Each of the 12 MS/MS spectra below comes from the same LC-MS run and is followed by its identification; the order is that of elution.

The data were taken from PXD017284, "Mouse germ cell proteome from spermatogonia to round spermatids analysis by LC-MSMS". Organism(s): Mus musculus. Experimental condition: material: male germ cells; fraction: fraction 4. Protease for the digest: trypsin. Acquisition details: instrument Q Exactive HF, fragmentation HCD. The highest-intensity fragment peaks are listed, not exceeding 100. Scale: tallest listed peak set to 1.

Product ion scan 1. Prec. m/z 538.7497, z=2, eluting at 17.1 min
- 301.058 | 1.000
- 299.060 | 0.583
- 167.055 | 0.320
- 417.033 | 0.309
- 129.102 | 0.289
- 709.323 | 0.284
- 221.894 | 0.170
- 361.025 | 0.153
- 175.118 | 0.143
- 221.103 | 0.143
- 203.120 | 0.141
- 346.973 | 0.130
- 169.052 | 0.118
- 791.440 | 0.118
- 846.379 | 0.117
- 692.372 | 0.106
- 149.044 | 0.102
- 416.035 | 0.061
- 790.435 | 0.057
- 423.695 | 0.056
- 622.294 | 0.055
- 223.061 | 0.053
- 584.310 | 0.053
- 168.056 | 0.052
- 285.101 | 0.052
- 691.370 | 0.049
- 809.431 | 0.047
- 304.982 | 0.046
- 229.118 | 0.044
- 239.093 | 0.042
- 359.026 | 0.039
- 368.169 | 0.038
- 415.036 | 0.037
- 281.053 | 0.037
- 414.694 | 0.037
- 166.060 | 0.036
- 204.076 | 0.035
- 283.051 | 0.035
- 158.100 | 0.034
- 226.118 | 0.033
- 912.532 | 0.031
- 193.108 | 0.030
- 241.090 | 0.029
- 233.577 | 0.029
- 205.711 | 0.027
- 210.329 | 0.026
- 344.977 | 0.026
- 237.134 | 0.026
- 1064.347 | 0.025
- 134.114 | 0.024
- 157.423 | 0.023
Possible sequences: {"MVHSC(cam)LSSR": "99%"}
Calculated monoisotopic mass: 1075.4903 Da
Precursor mass error: -5.0 ppm
Cleavages seen: 4 of 8
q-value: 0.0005
Peak identities: 175.118 y1, 203.120 a2, 368.169 b3, 414.694 y7-H2O++, 423.695 y7++, 622.294 y5, 709.323 y6, 846.379 y7

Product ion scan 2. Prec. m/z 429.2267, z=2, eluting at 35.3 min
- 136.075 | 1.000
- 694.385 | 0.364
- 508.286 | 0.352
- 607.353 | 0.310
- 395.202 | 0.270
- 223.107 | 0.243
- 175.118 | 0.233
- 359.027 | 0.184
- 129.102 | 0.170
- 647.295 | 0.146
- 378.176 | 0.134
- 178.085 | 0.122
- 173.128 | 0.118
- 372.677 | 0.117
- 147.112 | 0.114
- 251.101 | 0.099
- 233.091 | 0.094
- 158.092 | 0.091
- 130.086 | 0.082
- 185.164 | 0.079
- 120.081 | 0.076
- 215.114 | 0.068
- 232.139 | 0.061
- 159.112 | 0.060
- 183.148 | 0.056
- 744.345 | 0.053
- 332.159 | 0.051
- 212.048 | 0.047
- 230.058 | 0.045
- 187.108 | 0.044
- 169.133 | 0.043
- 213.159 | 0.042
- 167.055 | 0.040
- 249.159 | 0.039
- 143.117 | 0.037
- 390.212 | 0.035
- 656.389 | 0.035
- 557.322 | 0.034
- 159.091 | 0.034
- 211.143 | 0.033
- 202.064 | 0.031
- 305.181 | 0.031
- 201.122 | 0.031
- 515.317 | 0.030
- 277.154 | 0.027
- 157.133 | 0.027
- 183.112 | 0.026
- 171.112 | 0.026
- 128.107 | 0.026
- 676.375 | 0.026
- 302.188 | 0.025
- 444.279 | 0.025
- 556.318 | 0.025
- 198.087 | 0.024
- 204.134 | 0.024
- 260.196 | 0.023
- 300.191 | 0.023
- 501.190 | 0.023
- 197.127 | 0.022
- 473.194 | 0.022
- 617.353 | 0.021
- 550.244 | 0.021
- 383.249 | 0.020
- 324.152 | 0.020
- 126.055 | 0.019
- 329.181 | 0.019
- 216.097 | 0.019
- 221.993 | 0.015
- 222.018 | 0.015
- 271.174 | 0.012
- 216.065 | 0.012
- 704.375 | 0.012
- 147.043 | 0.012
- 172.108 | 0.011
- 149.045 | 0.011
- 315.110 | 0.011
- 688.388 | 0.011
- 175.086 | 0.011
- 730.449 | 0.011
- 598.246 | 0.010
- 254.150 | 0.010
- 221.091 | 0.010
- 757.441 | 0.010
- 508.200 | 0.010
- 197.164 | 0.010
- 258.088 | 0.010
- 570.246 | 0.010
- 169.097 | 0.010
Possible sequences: {"YSVIYGR": "99%"}
Calculated monoisotopic mass: 856.4443 Da
Precursor mass error: -6.4 ppm
Cleavages seen: 6 of 6
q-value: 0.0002
Peak identities: 136.075 imm Y, 158.092 y1-NH3, 159.112 int. SV-CO, 169.097 int. SV-H2O, 175.118 y1, 185.164 int. VI-CO, 187.108 int. SV, 213.159 int. VI, 215.114 y2-NH3, 221.091 int. YG, 223.107 a2, 232.139 y2, 233.091 b2-H2O, 249.159 int. IY-CO, 251.101 b2, 277.154 int. IY, 300.191 int. SVI, 332.159 b3-H2O, 378.176 y3-NH3, 395.202 y3, 508.286 y4, 607.353 y5, 676.375 y6-H2O, 694.385 y6

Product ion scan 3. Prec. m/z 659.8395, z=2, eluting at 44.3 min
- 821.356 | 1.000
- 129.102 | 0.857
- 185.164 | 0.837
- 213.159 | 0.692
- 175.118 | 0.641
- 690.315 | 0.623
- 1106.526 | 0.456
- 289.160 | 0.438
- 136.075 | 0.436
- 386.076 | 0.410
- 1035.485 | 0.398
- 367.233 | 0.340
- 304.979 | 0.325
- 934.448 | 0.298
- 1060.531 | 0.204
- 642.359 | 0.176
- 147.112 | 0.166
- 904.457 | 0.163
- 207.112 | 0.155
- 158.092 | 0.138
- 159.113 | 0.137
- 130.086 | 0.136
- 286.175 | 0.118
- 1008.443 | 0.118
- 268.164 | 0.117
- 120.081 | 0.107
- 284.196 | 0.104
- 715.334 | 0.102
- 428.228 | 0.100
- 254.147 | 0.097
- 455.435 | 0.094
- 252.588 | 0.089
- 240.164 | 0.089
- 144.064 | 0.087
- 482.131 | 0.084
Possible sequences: {"VLATIMGQTDNR": "99%"}
Calculated monoisotopic mass: 1317.6711 Da
Precursor mass error: -5.0 ppm
Cleavages seen: 6 of 11
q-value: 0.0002
Peak identities: 158.092 y1-NH3, 175.118 y1, 185.164 a2, 213.159 b2, 268.164 int. LAT-H2O, 284.196 b3, 286.175 int. LAT, 289.160 y2, 367.233 b4-H2O, 690.315 y6, 821.356 y7, 1035.485 y9, 1106.526 y10

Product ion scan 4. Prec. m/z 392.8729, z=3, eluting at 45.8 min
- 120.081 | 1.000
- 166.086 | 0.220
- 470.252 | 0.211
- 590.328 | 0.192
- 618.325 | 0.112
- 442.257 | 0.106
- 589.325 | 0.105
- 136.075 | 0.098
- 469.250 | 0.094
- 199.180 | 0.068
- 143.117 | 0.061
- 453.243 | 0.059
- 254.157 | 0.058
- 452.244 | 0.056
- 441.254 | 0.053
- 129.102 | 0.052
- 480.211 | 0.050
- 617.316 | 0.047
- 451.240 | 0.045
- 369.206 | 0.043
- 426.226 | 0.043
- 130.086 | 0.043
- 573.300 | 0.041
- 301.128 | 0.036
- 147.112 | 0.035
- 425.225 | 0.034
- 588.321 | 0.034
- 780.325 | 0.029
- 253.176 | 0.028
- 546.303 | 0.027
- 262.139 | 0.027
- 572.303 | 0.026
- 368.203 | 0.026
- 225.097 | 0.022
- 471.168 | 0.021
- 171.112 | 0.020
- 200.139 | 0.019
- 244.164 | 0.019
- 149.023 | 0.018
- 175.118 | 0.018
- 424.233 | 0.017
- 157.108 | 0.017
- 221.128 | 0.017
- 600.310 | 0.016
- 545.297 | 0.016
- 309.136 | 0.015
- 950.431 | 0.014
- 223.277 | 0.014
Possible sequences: {"LLGLYHSMDK": "90%"}
Calculated monoisotopic mass: 1175.6009 Da
Precursor mass error: -3.4 ppm
Cleavages seen: 6 of 9
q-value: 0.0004
Peak identities: 129.102 y1-H2O, 130.086 y1-NH3, 136.075 imm Y, 147.112 y1, 199.180 a2, 262.139 y2, 309.136 y5++, 480.211 y4, 780.325 y6, 950.431 y8

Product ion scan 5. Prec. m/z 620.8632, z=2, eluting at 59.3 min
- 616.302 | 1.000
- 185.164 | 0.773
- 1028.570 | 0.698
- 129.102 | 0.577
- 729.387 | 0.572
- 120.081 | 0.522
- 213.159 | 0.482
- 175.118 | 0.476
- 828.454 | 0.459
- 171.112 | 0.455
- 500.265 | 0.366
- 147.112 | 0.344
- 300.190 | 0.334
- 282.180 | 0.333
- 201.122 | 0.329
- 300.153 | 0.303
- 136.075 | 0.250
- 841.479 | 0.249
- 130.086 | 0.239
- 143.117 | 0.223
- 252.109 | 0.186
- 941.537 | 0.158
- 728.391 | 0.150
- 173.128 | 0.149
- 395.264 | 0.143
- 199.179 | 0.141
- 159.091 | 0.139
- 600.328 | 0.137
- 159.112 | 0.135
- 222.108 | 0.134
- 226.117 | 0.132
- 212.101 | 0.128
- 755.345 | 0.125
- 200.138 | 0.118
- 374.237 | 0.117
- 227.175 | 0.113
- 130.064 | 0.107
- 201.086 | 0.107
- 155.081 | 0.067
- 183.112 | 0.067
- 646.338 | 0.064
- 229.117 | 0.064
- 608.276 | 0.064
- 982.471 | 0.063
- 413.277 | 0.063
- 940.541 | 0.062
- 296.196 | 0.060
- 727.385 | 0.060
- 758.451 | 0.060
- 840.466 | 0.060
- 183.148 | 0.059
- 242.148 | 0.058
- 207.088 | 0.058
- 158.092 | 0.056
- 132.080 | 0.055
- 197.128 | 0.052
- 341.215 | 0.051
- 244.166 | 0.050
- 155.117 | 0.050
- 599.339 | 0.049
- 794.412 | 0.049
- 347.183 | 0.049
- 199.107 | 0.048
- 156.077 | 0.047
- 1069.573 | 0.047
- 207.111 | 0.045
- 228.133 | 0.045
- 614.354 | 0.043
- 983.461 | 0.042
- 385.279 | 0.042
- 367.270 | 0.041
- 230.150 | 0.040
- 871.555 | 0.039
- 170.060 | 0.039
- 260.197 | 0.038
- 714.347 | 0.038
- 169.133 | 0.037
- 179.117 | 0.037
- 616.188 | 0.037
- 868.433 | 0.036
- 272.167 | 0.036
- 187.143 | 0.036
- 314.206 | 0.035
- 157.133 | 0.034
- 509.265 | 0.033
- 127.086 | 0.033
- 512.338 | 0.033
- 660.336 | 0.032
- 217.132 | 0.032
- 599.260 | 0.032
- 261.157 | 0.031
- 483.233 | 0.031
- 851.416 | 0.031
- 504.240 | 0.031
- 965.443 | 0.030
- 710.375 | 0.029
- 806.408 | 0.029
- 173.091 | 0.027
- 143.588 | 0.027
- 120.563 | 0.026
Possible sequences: {"VLSLVIPQSER": "99%"}
Calculated monoisotopic mass: 1239.7187 Da
Precursor mass error: -5.5 ppm
Cleavages seen: 6 of 10
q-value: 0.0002
Peak identities: 158.092 y1-NH3, 175.118 y1, 185.164 a2, 213.159 b2, 282.180 b3-H2O, 296.196 int. LSL-H2O, 300.190 b3, 314.206 int. LSL, 385.279 a4, 395.264 b4-H2O, 413.277 b4, 512.338 b5, 616.302 y5, 729.387 y6, 828.454 y7, 941.537 y8, 1028.570 y9

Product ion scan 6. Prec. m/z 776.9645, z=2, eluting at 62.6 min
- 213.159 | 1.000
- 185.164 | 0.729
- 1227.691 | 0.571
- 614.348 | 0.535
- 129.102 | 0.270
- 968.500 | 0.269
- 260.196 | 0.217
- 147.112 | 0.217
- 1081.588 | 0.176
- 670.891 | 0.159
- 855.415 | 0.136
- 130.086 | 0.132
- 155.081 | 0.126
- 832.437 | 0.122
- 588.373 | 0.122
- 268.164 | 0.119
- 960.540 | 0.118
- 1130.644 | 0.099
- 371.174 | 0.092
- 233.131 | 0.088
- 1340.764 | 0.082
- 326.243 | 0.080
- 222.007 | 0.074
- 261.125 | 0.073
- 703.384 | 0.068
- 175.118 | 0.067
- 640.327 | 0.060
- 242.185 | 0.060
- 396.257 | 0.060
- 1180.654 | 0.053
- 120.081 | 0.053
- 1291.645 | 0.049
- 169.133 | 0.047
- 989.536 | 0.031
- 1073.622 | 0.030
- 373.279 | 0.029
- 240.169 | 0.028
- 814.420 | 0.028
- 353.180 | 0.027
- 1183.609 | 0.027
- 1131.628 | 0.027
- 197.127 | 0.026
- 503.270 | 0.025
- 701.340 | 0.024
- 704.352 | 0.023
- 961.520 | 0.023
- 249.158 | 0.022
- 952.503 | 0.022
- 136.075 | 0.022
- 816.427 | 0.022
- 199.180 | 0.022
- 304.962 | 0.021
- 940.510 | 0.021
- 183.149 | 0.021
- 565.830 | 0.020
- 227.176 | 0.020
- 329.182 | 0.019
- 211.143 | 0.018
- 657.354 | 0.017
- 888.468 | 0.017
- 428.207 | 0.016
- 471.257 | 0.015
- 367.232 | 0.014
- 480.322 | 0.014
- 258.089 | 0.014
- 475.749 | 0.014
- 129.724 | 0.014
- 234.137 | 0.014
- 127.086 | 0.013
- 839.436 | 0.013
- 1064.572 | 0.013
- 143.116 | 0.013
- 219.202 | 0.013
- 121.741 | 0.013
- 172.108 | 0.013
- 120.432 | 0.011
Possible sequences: {"VILPGLKEDSQILK": "99%"}
Calculated monoisotopic mass: 1551.9236 Da
Precursor mass error: -5.9 ppm
Cleavages seen: 10 of 13
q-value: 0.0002
Peak identities: 127.086 int. PG-CO, 129.102 y1-H2O, 130.086 y1-NH3, 147.112 y1, 155.081 int. PG, 183.149 int. LP-CO, 185.164 a2, 199.180 int. IL-CO, 211.143 int. LP, 213.159 b2, 227.176 int. IL, 242.185 y2-H2O, 260.196 y2, 268.164 int. LPG, 326.243 b3, 329.182 int. SQI, 373.279 y3, 396.257 int. PGLK, 480.322 b5, 565.830 y10++, 588.373 y5, 614.348 y11++, 640.327 int. PGLKED, 670.891 y12++, 814.420 y7-H2O, 832.437 y7, 960.540 y8, 1073.622 y9, 1130.644 y10, 1180.654 b11, 1227.691 y11, 1340.764 y12

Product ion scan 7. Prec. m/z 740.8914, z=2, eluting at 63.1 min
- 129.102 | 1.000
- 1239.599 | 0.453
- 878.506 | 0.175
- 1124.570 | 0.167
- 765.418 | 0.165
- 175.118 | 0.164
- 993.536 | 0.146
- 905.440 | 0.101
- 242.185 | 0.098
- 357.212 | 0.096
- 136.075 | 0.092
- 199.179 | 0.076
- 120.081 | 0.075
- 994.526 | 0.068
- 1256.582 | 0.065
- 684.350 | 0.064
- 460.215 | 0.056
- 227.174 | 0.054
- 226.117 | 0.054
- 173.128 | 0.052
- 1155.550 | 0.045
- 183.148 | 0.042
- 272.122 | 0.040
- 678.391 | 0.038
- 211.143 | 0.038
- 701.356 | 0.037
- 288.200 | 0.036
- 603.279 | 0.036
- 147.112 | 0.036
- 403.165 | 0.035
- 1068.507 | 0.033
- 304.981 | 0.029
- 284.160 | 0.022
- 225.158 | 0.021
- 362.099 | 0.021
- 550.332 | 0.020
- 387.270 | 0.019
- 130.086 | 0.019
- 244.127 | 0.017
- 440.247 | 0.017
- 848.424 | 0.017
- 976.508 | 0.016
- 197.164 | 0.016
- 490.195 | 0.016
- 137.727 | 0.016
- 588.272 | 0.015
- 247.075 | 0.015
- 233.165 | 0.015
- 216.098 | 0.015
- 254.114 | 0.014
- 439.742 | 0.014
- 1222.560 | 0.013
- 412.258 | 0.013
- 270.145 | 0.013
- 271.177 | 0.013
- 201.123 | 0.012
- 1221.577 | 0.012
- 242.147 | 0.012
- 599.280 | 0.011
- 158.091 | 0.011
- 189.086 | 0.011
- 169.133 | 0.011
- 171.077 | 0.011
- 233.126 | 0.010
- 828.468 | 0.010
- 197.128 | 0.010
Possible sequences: {"LKDMDLSQYVIR": "99%"}
Calculated monoisotopic mass: 1479.7755 Da
Precursor mass error: -4.9 ppm
Cleavages seen: 11 of 11
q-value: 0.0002
Peak identities: 136.075 imm Y, 158.091 y1-NH3, 173.128 int. LS-CO, 175.118 y1, 201.123 int. LS, 216.098 int. SQ, 225.158 b2-NH3, 242.185 b2, 244.127 int. KD, 247.075 int. DM, 271.177 y2-NH3, 288.200 y2, 357.212 b3, 362.099 int. DMD, 387.270 y3, 490.195 int. KDMD, 550.332 y4, 603.279 b5, 678.391 y5, 684.350 y11++, 765.418 y6, 878.506 y7, 976.508 y8-NH3, 993.536 y8, 1124.570 y9, 1221.577 y10-H2O, 1239.599 y10

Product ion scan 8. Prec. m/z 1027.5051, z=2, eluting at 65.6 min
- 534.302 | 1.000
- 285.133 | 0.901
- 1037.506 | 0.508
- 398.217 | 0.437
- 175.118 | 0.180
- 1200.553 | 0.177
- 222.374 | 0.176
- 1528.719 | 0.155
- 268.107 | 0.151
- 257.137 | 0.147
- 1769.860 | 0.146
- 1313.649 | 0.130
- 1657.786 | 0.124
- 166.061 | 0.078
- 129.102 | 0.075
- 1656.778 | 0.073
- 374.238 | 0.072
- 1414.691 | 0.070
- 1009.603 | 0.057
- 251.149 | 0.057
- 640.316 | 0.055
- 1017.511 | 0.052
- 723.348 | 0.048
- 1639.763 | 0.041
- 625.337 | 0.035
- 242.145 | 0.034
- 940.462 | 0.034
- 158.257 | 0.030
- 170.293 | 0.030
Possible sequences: {"FHLQNTLYPQYDPVYR": "99%"}
Calculated monoisotopic mass: 2053.0058 Da
Precursor mass error: -4.9 ppm
Cleavages seen: 9 of 15
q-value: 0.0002
Peak identities: 175.118 y1, 251.149 int. HL, 257.137 a2, 285.133 b2, 398.217 b3, 534.302 y4, 640.316 b5, 723.348 b6-H2O, 1017.511 b8, 1037.506 y8, 1200.553 y9, 1313.649 y10, 1414.691 y11, 1528.719 y12, 1639.763 y13-NH3, 1656.778 y13, 1657.786 y13 M+1, 1769.860 y14

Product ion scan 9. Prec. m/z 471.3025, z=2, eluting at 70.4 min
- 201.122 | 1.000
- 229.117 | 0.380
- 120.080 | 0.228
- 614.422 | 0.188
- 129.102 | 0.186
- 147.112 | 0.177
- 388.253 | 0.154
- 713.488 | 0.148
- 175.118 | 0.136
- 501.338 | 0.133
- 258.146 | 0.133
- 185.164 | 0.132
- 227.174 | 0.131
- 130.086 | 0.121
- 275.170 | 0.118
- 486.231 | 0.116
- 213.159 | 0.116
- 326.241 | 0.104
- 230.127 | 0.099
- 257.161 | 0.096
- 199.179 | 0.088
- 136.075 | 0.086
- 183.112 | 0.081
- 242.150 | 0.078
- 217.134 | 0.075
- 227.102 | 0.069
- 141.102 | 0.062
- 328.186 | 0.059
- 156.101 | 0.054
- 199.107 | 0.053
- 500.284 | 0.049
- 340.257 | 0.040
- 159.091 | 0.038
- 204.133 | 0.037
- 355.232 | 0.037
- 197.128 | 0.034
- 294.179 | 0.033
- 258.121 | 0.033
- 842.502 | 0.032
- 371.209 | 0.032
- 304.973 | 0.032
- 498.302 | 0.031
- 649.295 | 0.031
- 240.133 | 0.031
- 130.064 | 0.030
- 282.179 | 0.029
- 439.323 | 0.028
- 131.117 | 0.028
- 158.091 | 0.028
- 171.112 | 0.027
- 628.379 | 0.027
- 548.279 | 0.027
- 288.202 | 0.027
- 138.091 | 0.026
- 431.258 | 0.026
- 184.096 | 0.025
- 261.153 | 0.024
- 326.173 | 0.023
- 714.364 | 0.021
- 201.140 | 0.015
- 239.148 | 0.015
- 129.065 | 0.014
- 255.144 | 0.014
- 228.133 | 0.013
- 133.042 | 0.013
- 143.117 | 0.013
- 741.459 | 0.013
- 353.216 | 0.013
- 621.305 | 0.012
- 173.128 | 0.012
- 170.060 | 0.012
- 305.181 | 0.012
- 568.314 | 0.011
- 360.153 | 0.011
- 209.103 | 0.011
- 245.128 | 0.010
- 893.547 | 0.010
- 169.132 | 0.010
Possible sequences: {"DLVLLLQK": "99%"}
Calculated monoisotopic mass: 940.5957 Da
Precursor mass error: -5.6 ppm
Cleavages seen: 6 of 7
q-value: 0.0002
Peak identities: 129.102 y1-H2O, 130.086 y1-NH3, 147.112 y1, 185.164 int. LV-CO, 199.179 int. LL-CO, 201.122 a2, 213.159 int. LV, 227.174 int. LL, 229.117 b2, 242.150 int. LQ, 257.161 y2-H2O, 258.146 y2-NH3, 275.170 y2, 326.241 int. LVL, 328.186 b3, 340.257 int. LLL, 355.232 int. LLQ, 388.253 y3, 439.323 int. LVLL, 501.338 y4, 614.422 y5, 713.488 y6

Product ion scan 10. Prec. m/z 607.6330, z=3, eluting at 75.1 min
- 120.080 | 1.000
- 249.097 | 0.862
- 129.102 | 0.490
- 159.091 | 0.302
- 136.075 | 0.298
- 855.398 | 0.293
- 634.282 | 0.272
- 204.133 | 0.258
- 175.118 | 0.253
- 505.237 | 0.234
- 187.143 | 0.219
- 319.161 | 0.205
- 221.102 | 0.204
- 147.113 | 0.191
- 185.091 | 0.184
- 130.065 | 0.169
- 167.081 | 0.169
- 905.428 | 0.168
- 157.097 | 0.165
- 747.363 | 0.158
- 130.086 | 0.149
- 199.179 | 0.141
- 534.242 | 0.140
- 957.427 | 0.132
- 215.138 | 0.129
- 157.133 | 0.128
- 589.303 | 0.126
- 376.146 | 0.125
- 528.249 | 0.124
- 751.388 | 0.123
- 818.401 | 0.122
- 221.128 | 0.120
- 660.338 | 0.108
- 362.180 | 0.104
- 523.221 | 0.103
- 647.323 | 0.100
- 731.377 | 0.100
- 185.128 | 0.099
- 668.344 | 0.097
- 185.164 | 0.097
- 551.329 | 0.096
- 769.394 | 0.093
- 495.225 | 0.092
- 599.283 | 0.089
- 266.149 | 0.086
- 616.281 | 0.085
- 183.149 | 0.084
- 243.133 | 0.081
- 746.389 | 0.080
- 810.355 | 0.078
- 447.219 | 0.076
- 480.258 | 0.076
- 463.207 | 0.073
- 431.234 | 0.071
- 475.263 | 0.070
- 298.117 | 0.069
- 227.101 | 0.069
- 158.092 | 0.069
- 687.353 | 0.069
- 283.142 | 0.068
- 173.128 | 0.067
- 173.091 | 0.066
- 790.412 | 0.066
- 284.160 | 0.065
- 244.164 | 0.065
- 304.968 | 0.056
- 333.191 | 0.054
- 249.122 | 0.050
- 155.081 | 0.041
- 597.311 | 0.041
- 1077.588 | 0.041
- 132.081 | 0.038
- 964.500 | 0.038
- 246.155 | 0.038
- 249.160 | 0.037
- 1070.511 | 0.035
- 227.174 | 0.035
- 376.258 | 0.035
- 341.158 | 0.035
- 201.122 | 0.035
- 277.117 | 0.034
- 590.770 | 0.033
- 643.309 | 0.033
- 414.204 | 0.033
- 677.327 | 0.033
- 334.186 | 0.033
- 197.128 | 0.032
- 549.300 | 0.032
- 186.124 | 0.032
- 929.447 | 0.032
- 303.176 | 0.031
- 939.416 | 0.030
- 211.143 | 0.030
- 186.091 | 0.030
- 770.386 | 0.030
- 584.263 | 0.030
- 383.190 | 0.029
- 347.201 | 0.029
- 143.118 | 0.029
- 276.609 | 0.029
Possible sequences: {"KQGPWATFSAIEWDGK": "99%"}
Calculated monoisotopic mass: 1819.8893 Da
Precursor mass error: -6.7 ppm
Cleavages seen: 11 of 15
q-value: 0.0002
Peak identities: 120.080 b2-H2O++, 129.102 y1-H2O, 130.086 y1-NH3, 147.113 y1, 159.091 imm W, 186.124 y2-H2O, 204.133 y2, 319.161 y3, 341.158 int. GPW, 505.237 y4, 597.311 b5, 634.282 y5, 668.344 b6, 747.363 y6, 751.388 b7-H2O, 769.394 b7, 818.401 y7, 905.428 y8
Apparently also in the isolation window: LIEALSHEAIVLAAC(cam)GR (3+), giving 175.118 y1, 227.174 b2, 463.207 y4, 534.242 y5, 647.323 y6, 746.389 y7, 964.500 b9, 1077.588 b10

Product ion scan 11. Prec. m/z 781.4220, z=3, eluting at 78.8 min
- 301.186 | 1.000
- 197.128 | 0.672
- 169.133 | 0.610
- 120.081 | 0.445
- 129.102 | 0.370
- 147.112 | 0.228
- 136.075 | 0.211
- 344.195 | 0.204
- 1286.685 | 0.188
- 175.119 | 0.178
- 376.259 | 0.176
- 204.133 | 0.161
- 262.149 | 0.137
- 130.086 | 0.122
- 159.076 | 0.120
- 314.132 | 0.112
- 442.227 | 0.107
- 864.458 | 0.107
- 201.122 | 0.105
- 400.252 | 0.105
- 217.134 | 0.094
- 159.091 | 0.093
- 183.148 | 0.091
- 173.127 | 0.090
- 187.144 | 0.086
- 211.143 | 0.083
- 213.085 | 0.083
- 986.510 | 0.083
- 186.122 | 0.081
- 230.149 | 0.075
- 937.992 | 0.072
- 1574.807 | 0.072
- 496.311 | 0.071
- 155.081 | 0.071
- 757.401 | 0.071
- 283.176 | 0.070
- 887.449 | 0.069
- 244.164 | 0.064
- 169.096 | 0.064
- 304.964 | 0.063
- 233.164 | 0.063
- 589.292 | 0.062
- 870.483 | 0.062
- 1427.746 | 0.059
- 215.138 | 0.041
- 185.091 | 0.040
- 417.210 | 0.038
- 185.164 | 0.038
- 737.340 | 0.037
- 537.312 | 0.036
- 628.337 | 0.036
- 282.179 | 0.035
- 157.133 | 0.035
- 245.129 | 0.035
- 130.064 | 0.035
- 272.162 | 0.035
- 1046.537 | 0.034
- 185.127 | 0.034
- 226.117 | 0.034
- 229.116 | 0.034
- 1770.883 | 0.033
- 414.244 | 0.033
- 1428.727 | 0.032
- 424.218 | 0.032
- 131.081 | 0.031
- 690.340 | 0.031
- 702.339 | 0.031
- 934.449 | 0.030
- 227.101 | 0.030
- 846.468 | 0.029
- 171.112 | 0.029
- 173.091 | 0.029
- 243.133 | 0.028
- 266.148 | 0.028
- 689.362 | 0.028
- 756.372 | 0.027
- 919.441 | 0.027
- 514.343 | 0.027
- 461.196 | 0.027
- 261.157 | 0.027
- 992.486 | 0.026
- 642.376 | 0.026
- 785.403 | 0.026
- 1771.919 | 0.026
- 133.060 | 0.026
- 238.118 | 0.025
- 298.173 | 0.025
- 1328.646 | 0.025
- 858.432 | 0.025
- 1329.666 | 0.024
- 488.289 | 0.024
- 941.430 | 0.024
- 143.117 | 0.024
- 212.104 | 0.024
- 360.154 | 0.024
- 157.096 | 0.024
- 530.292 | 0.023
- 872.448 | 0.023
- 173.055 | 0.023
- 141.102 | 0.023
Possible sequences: {"TGIPVFPDTKPYGVLDLEVPGK": "99%"}
Calculated monoisotopic mass: 2341.2569 Da
Precursor mass error: -5.5 ppm
Cleavages seen: 12 of 21
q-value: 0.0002
Peak identities: 120.081 imm F, 129.102 y1-H2O, 130.086 y1-NH3, 131.081 a2, 136.075 imm Y, 147.112 y1, 159.076 b2, 186.122 y2-H2O, 204.133 y2, 244.164 a3, 272.162 b3, 283.176 y3-H2O, 301.186 y3, 314.132 int. PDT, 344.195 int. PVF, 360.154 int. FPD, 400.252 y4, 417.210 int. PYGV, 442.227 int. PDTK, 461.196 int. FPDT, 530.292 int. PYGVL, 642.376 y6, 702.339 int. PDTKPY, 757.401 y7, 864.458 y16++, 870.483 y8, 937.992 y17++, 1286.685 y12

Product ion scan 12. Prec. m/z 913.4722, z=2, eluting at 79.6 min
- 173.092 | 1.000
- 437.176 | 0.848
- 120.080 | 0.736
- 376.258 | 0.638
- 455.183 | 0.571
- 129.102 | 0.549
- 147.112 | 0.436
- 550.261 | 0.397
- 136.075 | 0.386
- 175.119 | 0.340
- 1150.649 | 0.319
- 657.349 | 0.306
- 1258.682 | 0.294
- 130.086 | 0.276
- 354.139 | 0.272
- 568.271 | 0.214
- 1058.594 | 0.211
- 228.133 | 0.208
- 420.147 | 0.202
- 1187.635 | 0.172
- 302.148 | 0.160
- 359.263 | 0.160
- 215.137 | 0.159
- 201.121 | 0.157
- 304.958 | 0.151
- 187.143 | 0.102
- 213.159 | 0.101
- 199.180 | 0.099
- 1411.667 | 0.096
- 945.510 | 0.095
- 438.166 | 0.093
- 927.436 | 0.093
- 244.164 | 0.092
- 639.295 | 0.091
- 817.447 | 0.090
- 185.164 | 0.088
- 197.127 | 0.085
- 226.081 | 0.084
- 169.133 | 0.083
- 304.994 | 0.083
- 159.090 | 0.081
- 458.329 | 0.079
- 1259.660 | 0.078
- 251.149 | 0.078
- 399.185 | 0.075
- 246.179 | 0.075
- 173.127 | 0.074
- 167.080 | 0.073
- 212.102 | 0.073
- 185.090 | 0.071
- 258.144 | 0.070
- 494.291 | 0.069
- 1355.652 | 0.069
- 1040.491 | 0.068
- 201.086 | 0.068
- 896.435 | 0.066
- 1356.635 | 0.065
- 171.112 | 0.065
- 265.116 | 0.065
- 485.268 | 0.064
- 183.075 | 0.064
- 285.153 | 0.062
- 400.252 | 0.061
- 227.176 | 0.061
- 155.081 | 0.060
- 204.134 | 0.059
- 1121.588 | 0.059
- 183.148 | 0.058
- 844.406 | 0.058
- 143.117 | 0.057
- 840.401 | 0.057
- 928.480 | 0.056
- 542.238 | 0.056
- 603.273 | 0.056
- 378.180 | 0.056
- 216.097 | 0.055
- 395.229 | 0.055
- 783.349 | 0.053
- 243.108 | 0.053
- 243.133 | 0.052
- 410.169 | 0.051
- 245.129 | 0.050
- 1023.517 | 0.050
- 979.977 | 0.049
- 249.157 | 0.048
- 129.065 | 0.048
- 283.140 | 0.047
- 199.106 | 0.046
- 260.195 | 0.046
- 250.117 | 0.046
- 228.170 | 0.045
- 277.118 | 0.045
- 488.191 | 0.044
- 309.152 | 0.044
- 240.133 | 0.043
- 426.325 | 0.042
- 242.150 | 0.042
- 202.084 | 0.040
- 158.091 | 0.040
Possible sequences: {"(pyro)-QNQTLAELQNNMVLVK": "99%"}
Calculated monoisotopic mass: 1824.9404 Da
Precursor mass error: -5.8 ppm
Cleavages seen: 12 of 15
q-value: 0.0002
Peak identities: 129.102 y1-H2O, 130.086 y1-NH3, 147.112 y1, 226.081 b2, 228.170 y2-H2O, 246.179 y2, 354.139 b3, 359.263 y3, 437.176 b4-H2O, 455.183 b4, 458.329 y4, 488.191 int. QNNM, 550.261 b5-H2O, 568.271 b5, 817.447 y7, 928.480 y8-NH3, 945.510 y8, 1058.594 y9, 1187.635 y10, 1258.682 y11